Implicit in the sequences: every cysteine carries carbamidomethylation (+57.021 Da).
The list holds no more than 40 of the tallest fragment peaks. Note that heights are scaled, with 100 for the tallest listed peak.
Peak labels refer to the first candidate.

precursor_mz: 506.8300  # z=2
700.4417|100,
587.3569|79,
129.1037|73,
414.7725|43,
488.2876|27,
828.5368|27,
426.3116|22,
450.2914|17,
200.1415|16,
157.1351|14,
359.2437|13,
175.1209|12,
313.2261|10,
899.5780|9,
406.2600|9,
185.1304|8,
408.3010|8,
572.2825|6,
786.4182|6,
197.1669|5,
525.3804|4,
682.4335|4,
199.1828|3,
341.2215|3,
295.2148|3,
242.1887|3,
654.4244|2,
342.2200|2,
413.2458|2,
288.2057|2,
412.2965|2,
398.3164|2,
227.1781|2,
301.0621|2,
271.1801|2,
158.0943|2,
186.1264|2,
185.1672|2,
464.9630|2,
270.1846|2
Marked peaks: 175.1209 = y1; 288.2057 = y2; 359.2437 = y3; 488.2876 = y4; 587.3569 = y5; 700.4417 = y6; 828.5368 = y7; 414.7725 = y7²⁺; 899.5780 = y8; 450.2914 = y8²⁺; 185.1304 = b2; 313.2261 = b3; 426.3116 = b4; 525.3804 = b5; 654.4244 = b6; 158.0943 = y1-NH3; 271.1801 = y2-NH3; 342.2200 = y3-NH3; 682.4335 = y6-H2O; 406.2600 = y7-NH3²⁺; 295.2148 = b3-H2O; 408.3010 = b4-H2O; 157.1351 = a2; 398.3164 = a4; 200.1415 = internal-AK; 242.1887 = internal-KL; 412.2965 = internal-AKLV; 413.2458 = internal-LVEA
Interpretation: LAKLVEAIR
ID confidence: probable, 90%
Next best: none
Modified residues: none; Error: +1.4 ppm; Bond coverage: 8 of 8; Protein match: Large ribosomal subunit protein eL8 (RPL7A, P62424); Location: 215-223; Organism: Homo sapiens; Observed mass: 1011.645 Da; Stretches of unproven order: none

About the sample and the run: Species sampled: Homo sapiens. Dissociation method: HCD.